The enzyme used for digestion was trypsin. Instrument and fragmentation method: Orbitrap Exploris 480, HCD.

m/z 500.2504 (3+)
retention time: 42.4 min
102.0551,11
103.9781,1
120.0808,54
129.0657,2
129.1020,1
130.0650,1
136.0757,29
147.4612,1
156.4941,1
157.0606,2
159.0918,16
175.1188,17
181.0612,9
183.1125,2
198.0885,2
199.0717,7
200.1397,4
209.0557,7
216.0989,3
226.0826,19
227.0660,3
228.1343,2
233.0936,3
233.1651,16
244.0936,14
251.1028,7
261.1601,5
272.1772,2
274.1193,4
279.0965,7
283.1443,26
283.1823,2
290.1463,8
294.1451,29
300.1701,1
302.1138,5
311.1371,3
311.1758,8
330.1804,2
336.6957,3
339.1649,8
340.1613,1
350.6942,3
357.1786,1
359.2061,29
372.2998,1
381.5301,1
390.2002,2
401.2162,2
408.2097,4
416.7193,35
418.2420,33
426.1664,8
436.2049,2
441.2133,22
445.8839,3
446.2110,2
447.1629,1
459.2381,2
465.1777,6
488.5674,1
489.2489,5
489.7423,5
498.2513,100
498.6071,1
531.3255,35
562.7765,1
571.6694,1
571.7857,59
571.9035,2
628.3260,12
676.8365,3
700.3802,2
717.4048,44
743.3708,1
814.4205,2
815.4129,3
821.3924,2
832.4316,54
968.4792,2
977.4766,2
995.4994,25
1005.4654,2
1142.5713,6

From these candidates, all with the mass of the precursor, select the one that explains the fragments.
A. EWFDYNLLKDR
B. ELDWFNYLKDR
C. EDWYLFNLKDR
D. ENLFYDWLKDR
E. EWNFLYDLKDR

ENLFYDWLKDR, option D.

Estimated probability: 0.99
Fragment matches: 175.1188 [y1]; 290.1463 [y2]; 418.2420 [y3]; 531.3255 [y4]; 717.4048 [y5]; 359.2061 [y5++]; 832.4316 [y6]; 416.7193 [y6++]; 995.4994 [y7]; 498.2513 [y7++]; 1142.5713 [y8]; 571.7857 [y8++]; 628.3260 [y9++]; 244.0936 [b2]; 357.1786 [b3]; 401.2162 [y3-NH3]; 700.3802 [y5-NH3]; 350.6942 [y5-NH3++]; 814.4205 [y6-H2O]; 815.4129 [y6-NH3]; 408.2097 [y6-NH3++]; 977.4766 [y7-H2O]; 489.2489 [y7-H2O++]; 489.7423 [y7-NH3++]; 562.7765 [y8-H2O++]; 676.8365 [y10-NH3++]; 226.0826 [b2-H2O]; 227.0660 [b2-NH3]; 339.1649 [b3-H2O]; 102.0551 [a1]; 216.0989 [a2]; 200.1397 [int(NL-CO)]; 228.1343 [int(NL)]; 233.1651 [int(LF-CO)]; 251.1028 [int(YD-CO)]; 261.1601 [int(LF)]; 272.1772 [int(WL-CO)]; 274.1193 [int(DW-CO)]; 279.0965 [int(YD)]; 283.1443 [int(FY-CO)]; 300.1701 [int(WL)]; 302.1138 [int(DW)]; 311.1371 [int(FY)]; 426.1664 [int(FYD)]; 465.1777 [int(YDW)]; 120.0808 [Imm-F]; 136.0757 [Imm-Y]; 159.0918 [Imm-W]